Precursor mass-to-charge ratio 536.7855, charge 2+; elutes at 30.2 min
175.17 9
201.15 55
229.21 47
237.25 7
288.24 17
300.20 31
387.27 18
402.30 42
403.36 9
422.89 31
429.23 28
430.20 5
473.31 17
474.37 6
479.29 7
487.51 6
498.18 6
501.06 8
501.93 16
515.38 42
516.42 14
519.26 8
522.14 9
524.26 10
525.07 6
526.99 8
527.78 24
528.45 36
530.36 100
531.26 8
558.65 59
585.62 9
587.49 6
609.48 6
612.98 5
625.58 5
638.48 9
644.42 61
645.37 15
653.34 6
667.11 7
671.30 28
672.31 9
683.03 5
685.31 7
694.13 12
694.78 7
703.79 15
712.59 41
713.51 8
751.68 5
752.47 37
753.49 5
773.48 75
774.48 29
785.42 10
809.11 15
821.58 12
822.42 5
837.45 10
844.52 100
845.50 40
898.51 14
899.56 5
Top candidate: DLAEELNLR
Confidence: 99%
Competing matches: none in contention
Calculated mass: 1071.5560 Da | Precursor mass error: +0.4 ppm | Cleavages seen: 8 of 8 | Protein: AAA family ATPase (B2M23_08370, A0AAC9QU19) | Location: 174-182 | Precursor neutral mass: 1071.556 Da
Annotation: 844.52 y7; 773.48 y6; 644.42 y5; 201.15 a2; 229.21 b2; 402.30 y3; 515.38 y4; 845.50 y7 iso1; 300.20 b3; 422.89 y7^2; 774.48 y6 iso1; 671.30 b6; 429.23 b4; 527.78 prec-18^2; 387.27 y6^2; 288.24 y2; 645.37 y5 iso1; 898.51 b8; 516.42 y4 iso1; 785.42 b7; 672.31 b6 iso1; 175.17 y1; 403.36 y3 iso1; 479.29 y8^2; 653.34 b6-18; 899.56 b8 iso1; 430.20 b4 iso1

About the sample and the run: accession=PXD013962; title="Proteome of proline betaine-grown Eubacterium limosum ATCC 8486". The analysed material came from Eubacterium limosum. Experimental condition: strain: ATCC 8486; material: cells; medium: defined medium with 50 mM proline betaine; treatment: growth substrate proline betaine. Digestion: trypsin. Data were collected on Orbitrap Fusion. Fragment masses are of low resolution, good to about 0.5 m/z.